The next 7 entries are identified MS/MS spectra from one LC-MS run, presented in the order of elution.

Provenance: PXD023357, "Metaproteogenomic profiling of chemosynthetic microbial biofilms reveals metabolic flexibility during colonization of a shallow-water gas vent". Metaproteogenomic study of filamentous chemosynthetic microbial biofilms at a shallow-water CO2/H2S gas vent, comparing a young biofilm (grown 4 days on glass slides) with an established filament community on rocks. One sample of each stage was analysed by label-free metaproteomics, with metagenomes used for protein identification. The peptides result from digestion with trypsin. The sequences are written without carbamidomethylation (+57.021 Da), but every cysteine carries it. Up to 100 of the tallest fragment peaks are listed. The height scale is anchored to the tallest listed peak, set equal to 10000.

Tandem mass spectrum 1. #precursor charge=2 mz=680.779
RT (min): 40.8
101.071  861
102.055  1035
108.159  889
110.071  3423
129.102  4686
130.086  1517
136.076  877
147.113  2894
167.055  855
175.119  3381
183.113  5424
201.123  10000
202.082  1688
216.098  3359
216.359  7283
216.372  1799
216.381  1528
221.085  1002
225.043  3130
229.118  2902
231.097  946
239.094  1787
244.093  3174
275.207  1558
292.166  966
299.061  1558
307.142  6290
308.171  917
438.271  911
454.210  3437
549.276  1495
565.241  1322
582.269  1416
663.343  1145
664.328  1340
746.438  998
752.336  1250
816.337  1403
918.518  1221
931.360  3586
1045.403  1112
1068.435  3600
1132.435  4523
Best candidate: EVSNDSM(+15.99)QFCK
Match probability: 0.99
Explained peaks:
m/z 201.12: a(2)
m/z 307.14: y(2)
m/z 129.10: y(1)-H2O
m/z 1132.44: y(9)
m/z 1068.44: y(9)-CH4SO
m/z 931.36: y(7)
m/z 454.21: y(3)
m/z 229.12: b(2)
m/z 147.11: y(1)
m/z 130.09: y(1)-NH3
m/z 582.27: y(4)
m/z 816.34: y(6)
m/z 565.24: y(4)-NH3
m/z 752.34: y(6)-CH4SO
m/z 1045.40: y(8)
m/z 102.06: a(1)
m/z 101.07: imm Q

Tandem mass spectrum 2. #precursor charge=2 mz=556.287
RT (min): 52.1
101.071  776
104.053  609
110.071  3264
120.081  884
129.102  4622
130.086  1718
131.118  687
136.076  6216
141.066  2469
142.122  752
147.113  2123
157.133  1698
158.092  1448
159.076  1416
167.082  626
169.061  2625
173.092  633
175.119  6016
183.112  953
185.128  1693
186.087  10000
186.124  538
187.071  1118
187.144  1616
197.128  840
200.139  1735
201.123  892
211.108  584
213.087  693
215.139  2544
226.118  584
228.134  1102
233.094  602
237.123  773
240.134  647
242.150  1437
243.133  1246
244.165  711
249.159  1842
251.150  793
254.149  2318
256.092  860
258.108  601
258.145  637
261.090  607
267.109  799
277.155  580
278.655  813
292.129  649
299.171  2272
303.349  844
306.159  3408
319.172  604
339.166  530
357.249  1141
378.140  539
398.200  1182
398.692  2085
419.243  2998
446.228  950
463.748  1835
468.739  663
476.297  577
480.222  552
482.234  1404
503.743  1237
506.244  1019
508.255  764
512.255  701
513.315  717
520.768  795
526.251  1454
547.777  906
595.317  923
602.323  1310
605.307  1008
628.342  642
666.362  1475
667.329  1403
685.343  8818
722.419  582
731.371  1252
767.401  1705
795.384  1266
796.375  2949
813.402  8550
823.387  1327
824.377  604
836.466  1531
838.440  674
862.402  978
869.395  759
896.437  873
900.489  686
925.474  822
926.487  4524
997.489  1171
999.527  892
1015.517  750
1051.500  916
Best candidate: ANLQEHLMR
Match probability: 0.99
Explained peaks:
m/z 186.09: b(2)
m/z 685.34: y(5)
m/z 813.40: y(6)
m/z 175.12: y(1)
m/z 926.49: y(7)
m/z 306.16: y(2)
m/z 110.07: imm H
m/z 419.24: y(3)
m/z 796.38: y(6)-NH3
m/z 169.06: b(2)-NH3
m/z 299.17: b(3)
m/z 398.69: y(6)-NH3²⁺
m/z 463.75: y(7)²⁺
m/z 200.14: internal-NL-CO
m/z 158.09: a(2)
m/z 242.15: internal-LQ
m/z 667.33: y(5)-H2O
m/z 398.20: y(6)-H2O²⁺
m/z 228.13: internal-NL
m/z 547.78: precursor-NH3²⁺
m/z 278.66: y(4)²⁺
m/z 267.11: internal-EH
m/z 520.77: y(8)²⁺
m/z 251.15: internal-HL
m/z 101.07: imm Q
m/z 508.26: internal-LQEH
m/z 512.26: y(8)-NH3²⁺
m/z 104.05: imm M
m/z 258.11: internal-QE

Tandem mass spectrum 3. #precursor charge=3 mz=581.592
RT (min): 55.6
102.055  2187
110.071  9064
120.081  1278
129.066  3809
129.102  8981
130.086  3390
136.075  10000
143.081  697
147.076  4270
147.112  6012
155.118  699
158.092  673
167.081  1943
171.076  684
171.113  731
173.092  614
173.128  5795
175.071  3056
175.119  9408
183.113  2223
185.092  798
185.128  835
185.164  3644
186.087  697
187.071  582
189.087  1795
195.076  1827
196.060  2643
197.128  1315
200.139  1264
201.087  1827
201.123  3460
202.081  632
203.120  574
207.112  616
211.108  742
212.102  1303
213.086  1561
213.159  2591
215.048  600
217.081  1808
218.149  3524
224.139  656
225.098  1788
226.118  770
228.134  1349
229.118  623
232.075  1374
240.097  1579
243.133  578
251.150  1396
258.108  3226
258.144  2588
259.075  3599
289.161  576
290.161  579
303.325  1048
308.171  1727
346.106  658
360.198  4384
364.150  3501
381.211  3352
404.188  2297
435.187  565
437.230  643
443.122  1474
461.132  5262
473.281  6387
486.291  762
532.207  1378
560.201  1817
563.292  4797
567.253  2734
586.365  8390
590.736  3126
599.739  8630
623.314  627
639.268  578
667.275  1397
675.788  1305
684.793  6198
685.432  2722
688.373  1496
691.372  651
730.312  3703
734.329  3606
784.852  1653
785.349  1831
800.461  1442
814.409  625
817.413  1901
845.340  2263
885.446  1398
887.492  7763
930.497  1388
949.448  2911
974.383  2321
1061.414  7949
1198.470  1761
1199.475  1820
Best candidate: SSTVGLHSEDYYNDR
Match probability: 0.99
Explained peaks:
m/z 136.08: imm Y
m/z 175.12: y(1)
m/z 110.07: imm H
m/z 599.74: y(9)²⁺
m/z 1061.41: y(8)
m/z 684.79: y(11)²⁺
m/z 147.08: a(2)
m/z 730.31: y(5)
m/z 734.33: y(12)²⁺
m/z 258.11: b(3)-H2O
m/z 590.74: y(9)-H2O²⁺
m/z 175.07: b(2)
m/z 567.25: y(4)
m/z 258.14: internal-TVG
m/z 974.38: y(7)
m/z 404.19: y(3)
m/z 845.34: y(6)
m/z 102.06: imm E
m/z 785.35: y(13)²⁺ iso1
m/z 1199.48: y(9) iso1
m/z 1198.47: y(9)
m/z 308.17: internal-GLH
m/z 784.85: y(13)²⁺
m/z 675.79: y(11)-H2O²⁺
m/z 158.09: y(1)-NH3

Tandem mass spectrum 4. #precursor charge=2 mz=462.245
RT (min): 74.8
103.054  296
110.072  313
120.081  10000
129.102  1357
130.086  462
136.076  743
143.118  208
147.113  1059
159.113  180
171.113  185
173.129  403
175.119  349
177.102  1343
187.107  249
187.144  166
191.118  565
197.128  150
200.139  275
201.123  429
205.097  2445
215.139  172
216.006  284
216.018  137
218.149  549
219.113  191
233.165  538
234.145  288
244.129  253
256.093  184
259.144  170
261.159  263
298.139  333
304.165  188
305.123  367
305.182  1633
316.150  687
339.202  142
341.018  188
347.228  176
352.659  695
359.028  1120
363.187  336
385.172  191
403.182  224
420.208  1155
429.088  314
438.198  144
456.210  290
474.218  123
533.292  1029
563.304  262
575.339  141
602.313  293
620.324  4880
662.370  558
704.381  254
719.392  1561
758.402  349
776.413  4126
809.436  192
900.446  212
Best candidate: FGVSLDSAK
Match probability: 0.99
Explained peaks:
m/z 120.08: imm F
m/z 620.32: y(6)
m/z 776.41: y(8)
m/z 205.10: b(2)
m/z 305.18: y(3)
m/z 719.39: y(7)
m/z 129.10: y(1)-H2O
m/z 177.10: a(2)
m/z 420.21: y(4)
m/z 147.11: y(1)
m/z 533.29: y(5)
m/z 316.15: internal-SLD
m/z 218.15: y(2)
m/z 130.09: y(1)-NH3
m/z 201.12: y(2)-NH3
m/z 758.40: y(8)-H2O
m/z 298.14: internal-SLD-H2O
m/z 602.31: y(6)-H2O
m/z 200.14: y(2)-H2O
m/z 244.13: internal-GVS
m/z 187.11: internal-VS
m/z 403.18: y(4)-NH3
m/z 304.17: b(3)
m/z 159.11: internal-VS-CO

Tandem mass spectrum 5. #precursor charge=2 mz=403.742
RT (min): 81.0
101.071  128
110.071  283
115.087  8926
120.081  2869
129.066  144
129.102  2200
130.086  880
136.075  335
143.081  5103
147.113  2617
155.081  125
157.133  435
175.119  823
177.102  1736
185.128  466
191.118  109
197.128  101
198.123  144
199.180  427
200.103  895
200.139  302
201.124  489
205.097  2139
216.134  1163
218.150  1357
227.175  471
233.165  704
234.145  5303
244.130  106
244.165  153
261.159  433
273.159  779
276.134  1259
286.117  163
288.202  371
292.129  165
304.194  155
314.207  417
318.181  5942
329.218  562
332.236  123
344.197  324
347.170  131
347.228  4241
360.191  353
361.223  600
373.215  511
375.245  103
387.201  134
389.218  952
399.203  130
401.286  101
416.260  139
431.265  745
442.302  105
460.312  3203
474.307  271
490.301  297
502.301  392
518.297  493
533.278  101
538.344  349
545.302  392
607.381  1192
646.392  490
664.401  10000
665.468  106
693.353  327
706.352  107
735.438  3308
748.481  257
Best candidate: AAGFLLSK
Match probability: 0.99
Explained peaks:
m/z 664.40: y(6)
m/z 115.09: a(2)
m/z 318.18: internal-GFL
m/z 234.15: y(2)
m/z 143.08: b(2)
m/z 347.23: y(3)
m/z 735.44: y(7)
m/z 460.31: y(4)
m/z 120.08: imm F
m/z 147.11: y(1)
m/z 129.10: y(1)-H2O
m/z 205.10: internal-GF
m/z 177.10: internal-GF-CO
m/z 276.13: internal-AGF
m/z 607.38: y(5)
m/z 216.13: y(2)-H2O
m/z 389.22: internal-AGFL
m/z 200.10: b(3)
m/z 130.09: y(1)-NH3
m/z 431.27: internal-GFLL
m/z 233.17: internal-FL-CO
m/z 329.22: y(3)-H2O
m/z 646.39: y(6)-H2O
m/z 201.12: internal-LS
m/z 227.18: internal-LL
m/z 261.16: internal-FL
m/z 199.18: internal-LL-CO
m/z 314.21: internal-LLS
m/z 304.19: y(5)²⁺
m/z 129.07: internal-AG
m/z 347.17: b(4)
m/z 101.07: internal-AG-CO
m/z 442.30: y(4)-H2O

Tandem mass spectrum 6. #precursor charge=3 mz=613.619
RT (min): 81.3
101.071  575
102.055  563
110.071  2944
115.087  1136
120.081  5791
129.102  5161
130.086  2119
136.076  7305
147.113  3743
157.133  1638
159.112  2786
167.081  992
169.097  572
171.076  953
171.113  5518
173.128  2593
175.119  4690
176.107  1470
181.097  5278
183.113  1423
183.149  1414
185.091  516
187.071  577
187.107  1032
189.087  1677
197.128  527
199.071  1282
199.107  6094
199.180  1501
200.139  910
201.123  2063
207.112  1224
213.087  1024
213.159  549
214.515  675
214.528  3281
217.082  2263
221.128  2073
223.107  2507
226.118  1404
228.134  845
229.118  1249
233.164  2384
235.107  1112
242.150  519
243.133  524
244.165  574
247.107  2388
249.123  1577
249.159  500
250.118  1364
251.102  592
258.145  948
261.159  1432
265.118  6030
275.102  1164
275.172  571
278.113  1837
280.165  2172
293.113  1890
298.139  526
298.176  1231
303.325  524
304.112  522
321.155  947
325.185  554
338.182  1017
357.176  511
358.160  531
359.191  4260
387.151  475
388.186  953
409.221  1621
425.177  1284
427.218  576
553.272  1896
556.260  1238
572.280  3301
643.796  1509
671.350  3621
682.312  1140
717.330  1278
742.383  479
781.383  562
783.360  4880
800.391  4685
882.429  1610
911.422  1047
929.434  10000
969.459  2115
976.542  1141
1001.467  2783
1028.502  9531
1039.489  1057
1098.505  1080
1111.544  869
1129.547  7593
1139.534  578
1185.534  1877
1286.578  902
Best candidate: EYIFTSESVTEGHPDK
Match probability: 0.99
Explained peaks:
m/z 136.08: imm Y
m/z 265.12: a(2)
m/z 120.08: imm F
m/z 129.10: y(1)-H2O
m/z 783.36: y(7)
m/z 359.19: y(3)
m/z 147.11: y(1)
m/z 110.07: imm H
m/z 130.09: y(1)-NH3
m/z 969.46: y(9)
m/z 293.11: b(2)
m/z 1185.53: y(11)
m/z 882.43: y(8)
m/z 643.80: y(12)²⁺
m/z 425.18: internal-TEGH
m/z 717.33: y(13)²⁺
m/z 275.10: b(2)-H2O
m/z 682.31: y(6)
m/z 1098.51: y(10)
m/z 388.19: b(3)-H2O
m/z 1286.58: b(11)
m/z 1139.53: b(10)-H2O
m/z 102.06: a(1)
m/z 304.11: internal-SES

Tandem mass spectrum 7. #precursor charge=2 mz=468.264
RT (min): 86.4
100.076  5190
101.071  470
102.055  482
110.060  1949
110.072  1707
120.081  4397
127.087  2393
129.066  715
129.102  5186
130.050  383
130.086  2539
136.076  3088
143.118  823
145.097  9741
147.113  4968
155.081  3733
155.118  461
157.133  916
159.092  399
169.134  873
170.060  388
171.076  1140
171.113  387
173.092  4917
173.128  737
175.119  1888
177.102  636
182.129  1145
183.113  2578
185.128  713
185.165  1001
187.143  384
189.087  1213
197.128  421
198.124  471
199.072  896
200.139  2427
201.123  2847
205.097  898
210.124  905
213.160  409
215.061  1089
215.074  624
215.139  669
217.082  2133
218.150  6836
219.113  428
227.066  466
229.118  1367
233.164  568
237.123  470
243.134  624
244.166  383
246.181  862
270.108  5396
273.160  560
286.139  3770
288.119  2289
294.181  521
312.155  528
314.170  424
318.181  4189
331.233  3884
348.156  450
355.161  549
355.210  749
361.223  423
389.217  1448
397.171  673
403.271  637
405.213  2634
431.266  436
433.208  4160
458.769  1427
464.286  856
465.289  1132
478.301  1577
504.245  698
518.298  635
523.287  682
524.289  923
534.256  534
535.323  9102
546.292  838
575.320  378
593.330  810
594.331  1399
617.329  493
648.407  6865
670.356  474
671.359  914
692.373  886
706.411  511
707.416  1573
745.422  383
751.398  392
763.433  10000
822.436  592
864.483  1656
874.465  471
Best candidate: ATDIGFIAK
Match probability: 0.99
Explained peaks:
m/z 763.43: y(7)
m/z 145.10: a(2)
m/z 535.32: y(5)
m/z 648.41: y(6)
m/z 218.15: y(2)
m/z 270.11: b(3)-H2O
m/z 129.10: y(1)-H2O
m/z 147.11: y(1)
m/z 173.09: b(2)
m/z 120.08: imm F
m/z 318.18: internal-IGF
m/z 433.21: internal-DIGF
m/z 331.23: y(3)
m/z 286.14: internal-DIG
m/z 155.08: b(2)-H2O
m/z 201.12: y(2)-NH3
m/z 130.09: y(1)-NH3
m/z 200.14: y(2)-H2O
m/z 288.12: b(3)
m/z 217.08: internal-TD
m/z 864.48: y(8)
m/z 478.30: y(4)
m/z 389.22: internal-GFIA
m/z 229.12: internal-DI
m/z 189.09: internal-TD-CO
m/z 157.13: internal-IA-CO
m/z 205.10: internal-GF
m/z 199.07: internal-TD-H2O
m/z 143.12: internal-IG-CO
m/z 185.13: internal-IA
m/z 177.10: internal-GF-CO
m/z 518.30: y(5)-NH3
m/z 431.27: internal-IGFI
m/z 171.11: internal-IG
m/z 745.42: y(7)-H2O